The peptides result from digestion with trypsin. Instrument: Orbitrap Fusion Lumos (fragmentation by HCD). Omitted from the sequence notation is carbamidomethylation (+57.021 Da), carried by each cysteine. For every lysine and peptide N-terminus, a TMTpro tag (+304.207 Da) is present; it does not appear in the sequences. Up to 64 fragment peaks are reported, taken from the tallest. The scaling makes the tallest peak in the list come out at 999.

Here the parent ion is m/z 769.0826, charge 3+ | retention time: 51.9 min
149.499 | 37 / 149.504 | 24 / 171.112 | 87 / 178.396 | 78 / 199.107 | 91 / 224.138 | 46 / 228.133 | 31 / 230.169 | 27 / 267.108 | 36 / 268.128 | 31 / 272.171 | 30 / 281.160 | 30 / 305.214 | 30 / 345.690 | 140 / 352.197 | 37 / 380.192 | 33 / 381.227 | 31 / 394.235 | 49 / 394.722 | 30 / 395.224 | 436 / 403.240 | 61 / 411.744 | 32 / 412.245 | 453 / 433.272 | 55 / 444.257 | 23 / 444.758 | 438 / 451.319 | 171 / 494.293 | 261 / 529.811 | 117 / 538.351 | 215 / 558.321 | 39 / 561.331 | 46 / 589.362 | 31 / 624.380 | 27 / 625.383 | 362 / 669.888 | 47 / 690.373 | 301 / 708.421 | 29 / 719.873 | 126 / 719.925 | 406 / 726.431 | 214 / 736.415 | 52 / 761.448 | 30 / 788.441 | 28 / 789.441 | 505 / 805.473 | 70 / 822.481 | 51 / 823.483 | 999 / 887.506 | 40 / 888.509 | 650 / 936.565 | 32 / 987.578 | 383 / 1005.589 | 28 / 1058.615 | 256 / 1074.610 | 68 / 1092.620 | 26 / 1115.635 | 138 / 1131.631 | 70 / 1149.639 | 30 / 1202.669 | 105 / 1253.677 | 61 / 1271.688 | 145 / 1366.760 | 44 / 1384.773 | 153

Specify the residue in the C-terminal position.
Lysine, symbol K.

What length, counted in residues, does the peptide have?
The peptide has 16 residues.

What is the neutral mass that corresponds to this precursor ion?
The value is 2304.226 Da, the product of (m/z − 1.00728) and 3.

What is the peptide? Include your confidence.
QQEVVVAGSS[+79.9663]LPTSSK (strong)

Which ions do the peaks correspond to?
451.319 [y(1)]; 538.351 [y(2)]; 625.383 [y(3)]; 726.431 [y(4)]; 823.483 [y(5)]; 412.245 [y(5)++]; 936.565 [y(6)]; 433.272 [b(1)]; 561.331 [b(2)]; 690.373 [b(3)]; 789.441 [b(4)]; 888.509 [b(5)]; 987.578 [b(6)]; 1058.615 [b(7)]; 1115.635 [b(8)]; 1202.669 [b(9)]; 708.421 [y(4)-H2O]; 805.473 [y(5)-H2O]; 403.240 [y(5)-H2O++]; 1005.589 [y(7)-H3PO4]; 1092.620 [y(8)-H3PO4]; 1149.639 [y(9)-H3PO4]; 1271.688 [b(10)-H3PO4]; 1384.773 [b(11)-H3PO4]; 761.448 [a(4)]; 736.415 [precursor-H3PO4+++]; 171.112 [internal-VA]; 199.107 [internal-PT]; 228.133 [internal-VAG]; 305.214 [intact tag]